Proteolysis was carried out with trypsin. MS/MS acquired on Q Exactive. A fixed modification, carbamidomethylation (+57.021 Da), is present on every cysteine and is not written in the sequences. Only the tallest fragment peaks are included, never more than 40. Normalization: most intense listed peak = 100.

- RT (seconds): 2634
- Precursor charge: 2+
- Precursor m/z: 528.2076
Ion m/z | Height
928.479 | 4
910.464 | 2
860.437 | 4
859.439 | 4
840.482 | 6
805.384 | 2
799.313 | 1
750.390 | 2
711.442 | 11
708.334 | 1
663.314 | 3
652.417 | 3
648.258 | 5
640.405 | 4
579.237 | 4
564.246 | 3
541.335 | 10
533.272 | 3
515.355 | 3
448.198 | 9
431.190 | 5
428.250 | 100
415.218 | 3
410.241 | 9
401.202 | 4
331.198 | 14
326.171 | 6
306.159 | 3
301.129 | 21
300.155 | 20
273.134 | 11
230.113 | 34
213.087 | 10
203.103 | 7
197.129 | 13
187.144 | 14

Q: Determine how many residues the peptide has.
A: 8 residues long.

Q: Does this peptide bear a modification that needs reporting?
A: No modifications to list.

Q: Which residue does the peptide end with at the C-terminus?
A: It is asparagine (N).

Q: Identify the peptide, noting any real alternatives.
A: HYFMSCPN (fairly high, 95%)

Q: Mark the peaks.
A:
230.113	y(2)
301.129	b(2)
448.198	b(3)
579.237	b(4)
213.087	y(2)-NH3
648.258	b(5)-H2O
273.134	a(2)

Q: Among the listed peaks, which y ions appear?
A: y2.

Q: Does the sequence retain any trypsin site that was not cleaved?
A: No missed sites.

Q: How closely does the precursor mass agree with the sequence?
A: By calculation the m/z is 528.2073, which means an error of +0.5 ppm.

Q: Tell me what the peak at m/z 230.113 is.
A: The peak at m/z 230.113 is the ion y(2), which here means the last 2 residues (PN), charge 1+.